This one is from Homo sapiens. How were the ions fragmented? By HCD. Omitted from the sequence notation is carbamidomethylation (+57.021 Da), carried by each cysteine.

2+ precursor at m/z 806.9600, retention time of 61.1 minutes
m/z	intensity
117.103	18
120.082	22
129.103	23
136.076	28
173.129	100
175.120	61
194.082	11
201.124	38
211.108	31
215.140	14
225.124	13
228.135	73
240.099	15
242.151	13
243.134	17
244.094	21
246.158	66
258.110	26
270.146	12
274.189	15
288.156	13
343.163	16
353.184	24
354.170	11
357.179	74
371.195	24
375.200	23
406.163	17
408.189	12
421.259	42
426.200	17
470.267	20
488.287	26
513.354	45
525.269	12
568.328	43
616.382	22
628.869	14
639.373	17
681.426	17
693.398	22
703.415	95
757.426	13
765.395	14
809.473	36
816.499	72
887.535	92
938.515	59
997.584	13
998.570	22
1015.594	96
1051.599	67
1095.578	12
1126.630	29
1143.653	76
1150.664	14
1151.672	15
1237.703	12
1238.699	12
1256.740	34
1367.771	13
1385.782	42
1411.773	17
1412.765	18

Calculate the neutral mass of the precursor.
From (m/z − 1.00728) × 2 we get 1611.905 Da.

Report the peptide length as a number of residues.
Number of residues: 14.

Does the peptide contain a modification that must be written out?
Nope.

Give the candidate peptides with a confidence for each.
VQELQQAISKLEAR
Confidence in the match: confident
Alternative assignments: none

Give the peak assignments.
IS-CO internal = 173.13; y9+ = 1015.59; y6+ = 703.42; y8+ = 887.54; y10+ = 1143.65; b3+ = 357.18; b2+ = 228.14; y7+ = 816.50; y2+ = 246.16; y1+ = 175.12; y12+ = 1385.78; IS internal = 201.12; y11+ = 1256.74; b2-NH3+ = 211.11; y10-NH3+ = 1126.63; y4+ = 488.29; QE internal = 258.11; QEL-H2O internal = 353.18; QEL internal = 371.20; y3+ = 375.20; y12++ = 693.40; y5+ = 616.38; y9-NH3+ = 998.57; b4+ = 470.27; EL internal = 243.13; QE-H2O internal = 240.10; y11++ = 628.87; EL-CO internal = 215.14; LQ internal = 242.15; y13++ = 757.43; y9-H2O+ = 997.58; b12+ = 1367.77; EL-H2O internal = 225.12

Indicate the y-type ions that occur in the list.
y1, y2, y3, y4, y5, y6, y7, y8, y9, y10, y11, y12 and y13.